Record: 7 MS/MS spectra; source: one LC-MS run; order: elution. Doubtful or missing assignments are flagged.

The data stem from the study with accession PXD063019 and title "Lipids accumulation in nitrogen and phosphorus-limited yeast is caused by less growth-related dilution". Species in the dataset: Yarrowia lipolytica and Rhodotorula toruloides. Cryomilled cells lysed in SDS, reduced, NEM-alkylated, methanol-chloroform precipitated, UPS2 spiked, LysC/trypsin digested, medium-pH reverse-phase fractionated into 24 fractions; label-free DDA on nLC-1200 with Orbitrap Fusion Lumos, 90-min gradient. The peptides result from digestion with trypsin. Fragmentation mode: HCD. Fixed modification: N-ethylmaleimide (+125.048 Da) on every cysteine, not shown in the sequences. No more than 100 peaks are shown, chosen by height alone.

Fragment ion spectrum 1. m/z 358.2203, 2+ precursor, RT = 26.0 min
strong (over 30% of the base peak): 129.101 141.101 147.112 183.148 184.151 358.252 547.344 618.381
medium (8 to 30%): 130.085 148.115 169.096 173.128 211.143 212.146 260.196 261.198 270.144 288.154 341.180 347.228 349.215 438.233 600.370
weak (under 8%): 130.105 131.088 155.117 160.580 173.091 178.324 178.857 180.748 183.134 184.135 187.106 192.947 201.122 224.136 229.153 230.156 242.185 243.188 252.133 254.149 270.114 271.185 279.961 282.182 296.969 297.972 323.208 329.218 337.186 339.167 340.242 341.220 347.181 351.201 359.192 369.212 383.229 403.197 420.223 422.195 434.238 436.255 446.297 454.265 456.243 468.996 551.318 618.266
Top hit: PATVSLK
Match confidence: 99%
Other possibilities: none
Modifications: none | Bonds covered: 6 of 6 | Precursor neutral mass: 714.426 Da
Ion assignments:
| m/z | ion |
|---|---|
| 129.101 | y(1)-18 |
| 130.085 | y(1)-17 |
| 130.105 | y(1)-18 isotope |
| 131.088 | y(1)-17 isotope |
| 141.101 | a(2) |
| 147.112 | y(1) |
| 148.115 | y(1) isotope |
| 169.096 | b(2) |
| 173.091 | int(AT) |
| 173.128 | int(TV-28) |
| 187.106 | int(VS) |
| 201.122 | int(TV) |
| 242.185 | y(2)-18 |
| 252.133 | b(3)-18 |
| 260.196 | y(2) |
| 270.144 | b(3) |
| 288.154 | int(TVS) |
| 329.218 | y(3)-18 |
| 347.228 | y(3) |
| 349.215 | precursor-18^2+ |
| 351.201 | b(4)-18 |
| 359.192 | int(ATVS) |
| 369.212 | b(4) |
| 438.233 | b(5)-18 |
| 446.297 | y(4) |
| 456.243 | b(5) |
| 547.344 | y(5) |
| 551.318 | b(6)-18 |
| 600.370 | y(6)-18 |
| 618.381 | y(6) |

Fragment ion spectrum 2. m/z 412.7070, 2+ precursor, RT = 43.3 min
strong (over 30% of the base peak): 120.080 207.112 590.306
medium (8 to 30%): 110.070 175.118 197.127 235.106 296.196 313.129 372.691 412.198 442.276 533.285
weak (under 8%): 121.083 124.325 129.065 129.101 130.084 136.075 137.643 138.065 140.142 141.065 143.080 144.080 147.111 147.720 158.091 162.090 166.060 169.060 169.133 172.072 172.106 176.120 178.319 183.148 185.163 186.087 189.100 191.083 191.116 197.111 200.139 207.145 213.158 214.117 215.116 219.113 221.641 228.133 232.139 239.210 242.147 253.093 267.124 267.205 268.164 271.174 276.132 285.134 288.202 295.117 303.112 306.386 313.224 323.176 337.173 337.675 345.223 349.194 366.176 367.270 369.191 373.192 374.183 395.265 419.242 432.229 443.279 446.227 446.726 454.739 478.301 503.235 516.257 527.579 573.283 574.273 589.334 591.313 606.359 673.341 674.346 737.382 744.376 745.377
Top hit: SFGNMLR
Match confidence: 99%
Other possibilities: none
Modifications: none | Bonds covered: 6 of 6 | Precursor neutral mass: 823.399 Da
Ion assignments:
| m/z | ion |
|---|---|
| 120.080 | imm F |
| 121.083 | imm F isotope |
| 158.091 | y(1)-17 |
| 172.072 | int(GN) |
| 175.118 | y(1) |
| 176.120 | y(1) isotope |
| 207.112 | a(2) |
| 235.106 | b(2) |
| 271.174 | y(2)-17 |
| 288.202 | y(2) |
| 303.112 | int(GNM) |
| 369.191 | y(6)^2+ |
| 419.242 | y(3) |
| 516.257 | y(4)-17 |
| 533.285 | y(4) |
| 573.283 | y(5)-17 |
| 590.306 | y(5) |
| 591.313 | y(5) isotope |

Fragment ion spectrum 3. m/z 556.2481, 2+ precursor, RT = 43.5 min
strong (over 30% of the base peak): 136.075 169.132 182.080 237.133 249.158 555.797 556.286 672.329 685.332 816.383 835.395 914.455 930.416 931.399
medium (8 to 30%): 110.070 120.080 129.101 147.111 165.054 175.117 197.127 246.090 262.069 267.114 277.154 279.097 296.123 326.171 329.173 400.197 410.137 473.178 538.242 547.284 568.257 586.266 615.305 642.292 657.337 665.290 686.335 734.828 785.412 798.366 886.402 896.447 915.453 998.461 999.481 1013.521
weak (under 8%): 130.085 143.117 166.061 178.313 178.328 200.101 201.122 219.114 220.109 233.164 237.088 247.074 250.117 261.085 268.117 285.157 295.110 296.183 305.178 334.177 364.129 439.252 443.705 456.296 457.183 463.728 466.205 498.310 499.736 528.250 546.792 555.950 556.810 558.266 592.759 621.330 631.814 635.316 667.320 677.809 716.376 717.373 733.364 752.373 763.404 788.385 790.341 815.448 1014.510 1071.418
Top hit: M[Oxidation]THSLVMNY
Match confidence: 80%
Other possibilities: MTH[Oxidation]SLVMNY, 15%
Precursor neutral mass: 1110.482 Da
Ion assignments, taking the likeliest candidate:
| m/z | ion |
|---|---|
| 110.070 | imm H |
| 136.075 | imm Y |
| 182.080 | y(1) |
| 279.097 | y(2)-17 |
| 296.123 | y(2) |
| 410.137 | y(3)-17 |
| 473.178 | b(4) |
| 558.266 | a(5) |
| 568.257 | b(5)-18 |
| 586.266 | b(5) |
| 621.330 | b(6)-64 |
| 657.337 | a(6) |
| 667.320 | b(6)-18 |
| 685.332 | b(6) |
| 686.335 | b(6) isotope |
| 752.373 | b(7)-64 |
| 798.366 | b(7)-18 |
| 816.383 | b(7) |
| 930.416 | b(8) |

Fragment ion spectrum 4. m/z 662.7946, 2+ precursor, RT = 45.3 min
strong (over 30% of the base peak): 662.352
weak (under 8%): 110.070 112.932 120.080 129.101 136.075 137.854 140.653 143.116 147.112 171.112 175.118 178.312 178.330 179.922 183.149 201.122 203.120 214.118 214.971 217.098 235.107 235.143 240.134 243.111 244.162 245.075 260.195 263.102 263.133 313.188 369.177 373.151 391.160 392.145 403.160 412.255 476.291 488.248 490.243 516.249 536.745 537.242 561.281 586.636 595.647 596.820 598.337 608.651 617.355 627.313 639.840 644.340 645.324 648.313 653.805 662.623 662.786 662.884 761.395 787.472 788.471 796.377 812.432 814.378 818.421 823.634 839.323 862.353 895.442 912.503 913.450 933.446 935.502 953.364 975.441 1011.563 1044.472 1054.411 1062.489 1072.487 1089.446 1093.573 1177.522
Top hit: FDEN[Deamidated]GLSAPMSR
Match confidence: 99%
Other possibilities: none
Modifications: deamidation on N4 | Bonds covered: 9 of 11 | Precursor neutral mass: 1323.575 Da
Ion assignments:
| m/z | ion |
|---|---|
| 120.080 | imm F |
| 175.118 | y(1) |
| 235.107 | a(2) |
| 263.102 | b(2) |
| 392.145 | b(3) |
| 490.243 | y(4) |
| 561.281 | y(5) |
| 648.313 | y(6) |
| 761.395 | y(7) |
| 818.421 | y(8) |
| 933.446 | y(9) |
| 1044.472 | y(10)-18 |
| 1062.489 | y(10) |
| 1177.522 | y(11) |

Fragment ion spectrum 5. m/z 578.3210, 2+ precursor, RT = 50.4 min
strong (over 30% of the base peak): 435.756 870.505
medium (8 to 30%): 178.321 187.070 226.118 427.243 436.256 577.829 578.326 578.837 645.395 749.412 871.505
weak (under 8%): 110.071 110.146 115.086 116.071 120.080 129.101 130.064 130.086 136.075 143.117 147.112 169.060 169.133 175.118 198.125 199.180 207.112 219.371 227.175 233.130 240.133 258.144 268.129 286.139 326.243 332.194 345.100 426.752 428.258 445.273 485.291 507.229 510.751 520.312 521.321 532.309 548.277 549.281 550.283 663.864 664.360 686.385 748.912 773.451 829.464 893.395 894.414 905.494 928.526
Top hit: EGVPQLSLGQK
Match confidence: 99%
Other possibilities: none
Modifications: none | Bonds covered: 8 of 10 | Precursor neutral mass: 1154.627 Da
Ion assignments:
| m/z | ion |
|---|---|
| 129.101 | y(1)-18 |
| 130.086 | y(1)-17 |
| 147.112 | y(1) |
| 169.060 | b(2)-18 |
| 187.070 | b(2) |
| 198.125 | int(PQ-28) |
| 226.118 | int(PQ) |
| 258.144 | a(3) |
| 268.129 | b(3)-18 |
| 286.139 | b(3) |
| 332.194 | y(3) |
| 426.752 | y(8)-18^2+ |
| 427.243 | y(8)-17^2+ |
| 428.258 | y(4)-17 |
| 435.756 | y(8)^2+ |
| 436.256 | y(8)^2+ isotope |
| 445.273 | y(4) |
| 485.291 | y(9)^2+ |
| 532.309 | y(5) |
| 578.326 | precursor^2+ |
| 645.395 | y(6) |
| 773.451 | y(7) |
| 870.505 | y(8) |
| 871.505 | y(8) isotope |

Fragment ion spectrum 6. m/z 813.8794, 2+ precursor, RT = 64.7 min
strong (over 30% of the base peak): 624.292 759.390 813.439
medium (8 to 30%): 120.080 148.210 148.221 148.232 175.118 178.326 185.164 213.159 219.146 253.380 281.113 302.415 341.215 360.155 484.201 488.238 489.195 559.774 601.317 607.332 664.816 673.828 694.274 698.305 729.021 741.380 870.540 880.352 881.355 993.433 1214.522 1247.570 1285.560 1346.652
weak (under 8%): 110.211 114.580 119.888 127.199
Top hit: AAHHAISAPFDEVFD
Match confidence: 90%
Other possibilities: none
Modifications: none | Bonds covered: 6 of 14 | Precursor neutral mass: 1625.744 Da
Ion assignments:
| m/z | ion |
|---|---|
| 120.080 | imm F |
| 281.113 | y(2) |
| 360.155 | int(PFD) |
| 488.238 | b(5) |
| 489.195 | int(PFDE) |
| 559.774 | b(11)^2+ |
| 601.317 | b(6) |
| 624.292 | b(12)^2+ |
| 664.816 | b(13)-18^2+ |
| 673.828 | b(13)^2+ |
| 741.380 | b(8)-18 |
| 759.390 | b(8) |
| 1247.570 | b(12) |
| 1346.652 | b(13) |

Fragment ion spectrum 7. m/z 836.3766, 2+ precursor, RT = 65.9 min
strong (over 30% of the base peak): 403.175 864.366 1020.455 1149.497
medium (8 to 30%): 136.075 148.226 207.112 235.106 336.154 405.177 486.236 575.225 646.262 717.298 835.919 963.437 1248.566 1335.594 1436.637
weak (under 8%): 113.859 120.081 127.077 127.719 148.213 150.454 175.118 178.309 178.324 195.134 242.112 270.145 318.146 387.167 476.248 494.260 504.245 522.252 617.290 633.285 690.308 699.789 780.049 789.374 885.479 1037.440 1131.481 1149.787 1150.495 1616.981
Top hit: YATSVEGVFAAGDCR with an M+1 precursor
Match confidence: 99%
Other possibilities: none
Modifications: only the fixed ones | Bonds covered: 12 of 14 | Precursor neutral mass: 1670.739 Da (M+1 peak)
Ion assignments:
| m/z | ion |
|---|---|
| 120.081 | imm F |
| 136.075 | imm Y |
| 175.118 | y(1) |
| 207.112 | a(2) |
| 235.106 | b(2) |
| 318.146 | b(3)-18 |
| 336.154 | b(3) |
| 403.175 | y(2) |
| 405.177 | b(4)-18 |
| 494.260 | a(5) |
| 504.245 | b(5)-18 |
| 522.252 | b(5) |
| 575.225 | y(4) |
| 633.285 | b(6)-18 |
| 646.262 | y(5) |
| 690.308 | b(7)-18 |
| 717.298 | y(6) |
| 789.374 | b(8)-18 |
| 864.366 | y(7) |
| 963.437 | y(8) |
| 1020.455 | y(9) |
| 1131.481 | y(10)-18 |
| 1149.497 | y(10) |
| 1150.495 | y(10) isotope |
| 1248.566 | y(11) |
| 1335.594 | y(12) |
| 1436.637 | y(13) |